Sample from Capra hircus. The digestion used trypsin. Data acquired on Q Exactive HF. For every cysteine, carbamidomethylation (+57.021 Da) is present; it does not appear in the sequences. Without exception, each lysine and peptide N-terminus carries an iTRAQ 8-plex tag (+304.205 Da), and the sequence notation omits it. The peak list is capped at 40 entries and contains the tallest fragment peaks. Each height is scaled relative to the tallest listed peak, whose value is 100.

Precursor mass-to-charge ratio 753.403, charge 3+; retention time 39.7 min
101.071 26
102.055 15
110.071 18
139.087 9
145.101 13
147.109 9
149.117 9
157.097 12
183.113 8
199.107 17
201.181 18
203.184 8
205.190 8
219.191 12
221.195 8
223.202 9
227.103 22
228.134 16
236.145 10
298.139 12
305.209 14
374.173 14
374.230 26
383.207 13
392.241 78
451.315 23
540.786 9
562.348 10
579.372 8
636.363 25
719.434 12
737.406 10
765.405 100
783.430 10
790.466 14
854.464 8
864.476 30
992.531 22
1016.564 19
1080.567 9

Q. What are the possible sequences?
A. SPFEVQVSPEAGM[+15.9949]QK
Match confidence: near certain, 99%
Other contenders: none close

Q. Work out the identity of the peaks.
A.
ion	m/z
Imm-Q	101.071
Imm-E	102.055
internal PE-CO	199.107
internal PE	227.103
internal VQ	228.134
internal PEA	298.139
cleaved tag	305.209
b1	392.241
y1	451.315
y7(2+)	540.786
y2-NH3	562.348
y2	579.372
b3	636.363
y4-CH4SO	719.434
a4	737.406
b4	765.405
y4	783.430
y5-CH4SO	790.466
y5	854.464
b5	864.476
b6	992.531
y7-CH4SO	1016.564
y7	1080.567